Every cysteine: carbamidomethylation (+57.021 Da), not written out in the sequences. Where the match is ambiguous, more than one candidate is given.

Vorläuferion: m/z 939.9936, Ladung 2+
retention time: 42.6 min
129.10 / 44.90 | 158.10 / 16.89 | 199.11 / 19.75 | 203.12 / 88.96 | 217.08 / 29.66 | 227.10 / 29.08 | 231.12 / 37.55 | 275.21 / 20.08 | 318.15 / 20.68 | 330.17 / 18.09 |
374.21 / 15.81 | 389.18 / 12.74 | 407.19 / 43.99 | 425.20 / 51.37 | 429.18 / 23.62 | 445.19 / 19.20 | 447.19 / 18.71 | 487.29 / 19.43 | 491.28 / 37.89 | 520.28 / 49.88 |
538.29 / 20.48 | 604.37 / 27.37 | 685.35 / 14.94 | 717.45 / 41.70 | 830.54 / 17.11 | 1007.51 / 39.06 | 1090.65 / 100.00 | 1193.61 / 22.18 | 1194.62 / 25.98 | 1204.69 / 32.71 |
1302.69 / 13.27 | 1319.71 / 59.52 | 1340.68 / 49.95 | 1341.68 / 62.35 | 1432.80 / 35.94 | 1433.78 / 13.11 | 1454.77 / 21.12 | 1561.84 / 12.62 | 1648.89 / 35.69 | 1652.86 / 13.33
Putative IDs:
#1 MVSELDNPYILITDKK: 90%
PTMs: none
Formula: C84H139N19O27S
Monoisotopic mass: 1877.9809 Da
Bond coverage: 11 of 15
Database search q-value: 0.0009
Source protein: Chaperonin GroEL (groL, E6MF26)
Position in protein: 209-224
Protein's organism: Pseudoramibacter alactolyticus
Observed mass: 1877.973 Da
Fragment assignments: y1-18 at 129.10 | a2 at 203.12 | int. SE at 217.08 | b2 at 231.12 | y2 at 275.21 | b3 at 318.15 | int. SEL at 330.17 | int. PYI at 374.21 | b4-18 at 429.18 | int. SELD at 445.19 | b4 at 447.19 | int. PYIL at 487.29 | y4 at 491.28 | y5 at 604.37 | y6 at 717.45 | y7 at 830.54 | y9 at 1090.65 | y10 at 1204.69 | y11-17 at 1302.69 | y11 at 1319.71 | y12 at 1432.80 | y13 at 1561.84 | y14 at 1648.89

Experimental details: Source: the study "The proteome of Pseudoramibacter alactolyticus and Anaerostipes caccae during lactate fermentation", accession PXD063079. The study covers Anaerostipes caccae and Pseudoramibacter alactolyticus. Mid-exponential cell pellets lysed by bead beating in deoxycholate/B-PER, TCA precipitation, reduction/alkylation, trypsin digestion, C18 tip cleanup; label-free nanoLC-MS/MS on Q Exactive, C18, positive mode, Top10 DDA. Sample details: material: cells; time: mid-exponential phase. Proteolysis was carried out with trypsin. Mass spectrometer: Q Exactive. Fragmentation method: HCD.